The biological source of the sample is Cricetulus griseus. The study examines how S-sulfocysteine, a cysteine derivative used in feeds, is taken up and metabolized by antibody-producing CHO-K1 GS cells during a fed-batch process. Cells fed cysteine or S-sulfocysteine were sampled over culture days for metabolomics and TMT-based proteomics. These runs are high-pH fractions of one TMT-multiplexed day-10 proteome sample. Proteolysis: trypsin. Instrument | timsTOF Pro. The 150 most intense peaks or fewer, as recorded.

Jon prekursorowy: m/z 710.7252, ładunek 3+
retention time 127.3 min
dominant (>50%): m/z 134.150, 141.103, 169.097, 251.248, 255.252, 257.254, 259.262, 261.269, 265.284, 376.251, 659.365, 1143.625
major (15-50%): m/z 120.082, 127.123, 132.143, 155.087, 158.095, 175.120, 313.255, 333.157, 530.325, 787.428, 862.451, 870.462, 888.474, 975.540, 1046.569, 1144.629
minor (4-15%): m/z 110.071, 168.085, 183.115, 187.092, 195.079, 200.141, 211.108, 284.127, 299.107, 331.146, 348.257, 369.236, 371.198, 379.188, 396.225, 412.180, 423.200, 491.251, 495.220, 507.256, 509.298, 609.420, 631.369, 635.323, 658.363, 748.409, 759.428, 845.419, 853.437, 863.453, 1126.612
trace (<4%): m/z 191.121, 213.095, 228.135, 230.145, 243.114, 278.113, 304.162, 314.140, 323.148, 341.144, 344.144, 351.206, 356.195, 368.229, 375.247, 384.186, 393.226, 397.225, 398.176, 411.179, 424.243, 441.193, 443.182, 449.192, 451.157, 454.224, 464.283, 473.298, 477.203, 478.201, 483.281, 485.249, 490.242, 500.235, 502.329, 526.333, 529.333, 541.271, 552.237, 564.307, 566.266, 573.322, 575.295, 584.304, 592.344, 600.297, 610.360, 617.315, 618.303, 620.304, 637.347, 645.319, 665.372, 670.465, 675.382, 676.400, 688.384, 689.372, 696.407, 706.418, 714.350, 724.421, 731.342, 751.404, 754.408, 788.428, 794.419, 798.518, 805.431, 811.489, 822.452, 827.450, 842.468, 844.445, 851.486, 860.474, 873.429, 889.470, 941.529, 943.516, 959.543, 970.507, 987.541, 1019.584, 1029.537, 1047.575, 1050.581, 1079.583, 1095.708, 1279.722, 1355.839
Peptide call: (tmtpro)-APGEQTVPALNLQNAFR (confidence 99%)
PTMs: a TMTpro tag on the N-terminus; Matched intensity: 48%; Backbone bonds with an ion: 14 of 16; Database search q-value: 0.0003; Stretches of unproven order: Q13-N14, A15-F16
Ion assignments:
y1 +R 175.12
y3 +AF 393.23
y5 +QN 635.32
y6 +L 748.41
y7 +N 862.45
y8 +L 975.54
y9 +A 1046.57
y10 +P 1143.63
b1 +(tmtpro)-A 376.25
b2 +P 473.30
b3 +G 530.33
b4 +E 659.37
b5 +Q 787.43
b6 +T 888.47
b7 +V 987.54
y1-NH3 158.10
y4-NH3 490.24
y5-NH3 618.30
y7-NH3 845.42
y9-NH3 1029.54
y10-NH3 1126.61
b6-H2O 870.46
b7-NH3 970.51
a1 348.26
a3 502.33
a4 631.37
a5 759.43
a6 860.47
a7 959.54
int(NAF) 333.16
int(NLQ) 356.20
int(PALN) 396.23
int(PGEQ) 412.18
Imm-F 120.08
reporter 127.12
reporter 132.14
reporter 134.15
int(PALN) iso1 397.23
b5 iso1 788.43
y7 iso1 863.45
b6 iso1 889.47
y9 iso1 1047.58
y10 iso1 1144.63